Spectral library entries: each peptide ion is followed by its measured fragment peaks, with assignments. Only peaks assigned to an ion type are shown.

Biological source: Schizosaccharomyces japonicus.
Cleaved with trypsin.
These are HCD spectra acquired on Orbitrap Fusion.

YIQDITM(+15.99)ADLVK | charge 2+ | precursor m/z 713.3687
101.070 69 immonium Q
136.075 315 immonium Y
147.112 83 y1
244.092 89 internal QD
249.160 999 a2
277.156 240 b2
357.177 143 internal IQD
397.211 126 y7^2+
405.211 122 b3
520.240 302 b4
545.337 124 y5
566.289 505 y10-H2O^2+
575.297 145 y10^2+
692.366 251 y6
729.414 219 y7-CH4SO
793.414 854 y7
842.499 100 y8-CH4SO
906.496 330 y8
957.525 283 y9-CH4SO
1021.522 929 y9
1085.583 269 y10-CH4SO
1132.551 278 y10-NH3
1149.582 807 y10
How sure: 99%

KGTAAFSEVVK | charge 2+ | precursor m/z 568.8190
129.103 392 y1-H2O
147.114 371 y1
559.814 344 prec-H2O^2+
779.441 443 y7
792.400 526 b8
891.461 652 b9
990.529 572 b10
1008.540 999 y10
How sure: 99%

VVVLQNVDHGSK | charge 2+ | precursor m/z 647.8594
171.149 464 a2
199.144 765 b2
298.213 385 b3
428.225 368 y4
543.254 248 y5
548.790 428 y10^2+
756.364 539 y7
866.410 179 y8-H2O
867.401 424 y8-NH3
884.423 786 y8
997.506 999 y9
1096.568 586 y10
How sure: 99%

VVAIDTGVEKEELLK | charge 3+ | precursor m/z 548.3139
129.102 21 y1-H2O
130.087 10 y1-NH3
147.112 42 y1
157.133 82 internal AI-CO
171.113 15 internal VA
171.149 338 a2
185.128 29 internal AI
199.144 151 b2
260.197 36 y2
270.181 29 b3
300.155 40 internal AID
373.282 21 y3
401.201 16 internal AIDT
502.324 27 y4
522.803 40 y9^2+
573.324 198 y10^2+
613.349 24 y5-H2O
621.831 18 y11-H2O^2+
622.333 18 y11-H2O^2+ iso1
630.837 266 y11^2+
678.378 39 y12-H2O^2+
687.378 208 y12^2+
713.893 61 y13-H2O^2+
714.393 63 y13-H2O^2+ iso1
722.898 999 y13^2+
759.460 57 y6
772.431 159 y14^2+
772.933 173 y14^2+ iso1
870.492 14 y7-H2O
888.502 128 y7
987.571 50 y8
1044.591 130 y9
1145.637 74 y10
1260.661 114 y11
How sure: 99%